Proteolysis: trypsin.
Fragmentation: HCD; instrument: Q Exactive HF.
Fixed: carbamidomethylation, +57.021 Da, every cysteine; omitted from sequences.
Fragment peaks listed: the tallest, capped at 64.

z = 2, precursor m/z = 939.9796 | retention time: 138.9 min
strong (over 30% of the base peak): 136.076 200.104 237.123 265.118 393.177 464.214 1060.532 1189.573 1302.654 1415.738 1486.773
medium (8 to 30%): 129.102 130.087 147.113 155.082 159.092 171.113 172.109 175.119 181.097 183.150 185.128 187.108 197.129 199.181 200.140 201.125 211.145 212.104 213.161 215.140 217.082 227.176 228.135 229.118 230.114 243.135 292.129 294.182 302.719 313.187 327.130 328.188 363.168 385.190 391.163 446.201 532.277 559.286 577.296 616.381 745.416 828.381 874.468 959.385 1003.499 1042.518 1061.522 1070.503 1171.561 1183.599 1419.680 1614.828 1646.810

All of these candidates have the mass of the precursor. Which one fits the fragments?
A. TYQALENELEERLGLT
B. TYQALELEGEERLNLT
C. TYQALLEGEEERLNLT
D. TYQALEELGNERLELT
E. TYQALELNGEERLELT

Final answer: C, TYQALLEGEEERLNLT.

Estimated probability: 0.99
Peak assignments: 136.08 is immonium Y, 172.11 is internal QA-CO, 185.13 is internal AL, 199.18 is internal LL-CO, 200.10 is internal QA, 200.14 is internal LN-CO, 215.14 is y2-H2O, 227.18 is internal LL, 228.14 is internal LN, 237.12 is a2, 243.14 is internal LE, 265.12 is b2, 292.13 is internal YQ, 313.19 is internal QAL, 363.17 is internal YQA, 393.18 is b3, 446.20 is b4-H2O, 464.21 is b4, 559.29 is b5-H2O, 577.30 is b5, 616.38 is y5, 745.42 is y6, 874.47 is y7, 1003.50 is y8, 1042.52 is y9-H2O, 1060.53 is y9, 1171.56 is y10-H2O, 1189.57 is y10, 1302.65 is y11, 1415.74 is y12, 1419.68 is b12, 1486.77 is y13, 1614.83 is y14, 1646.81 is b14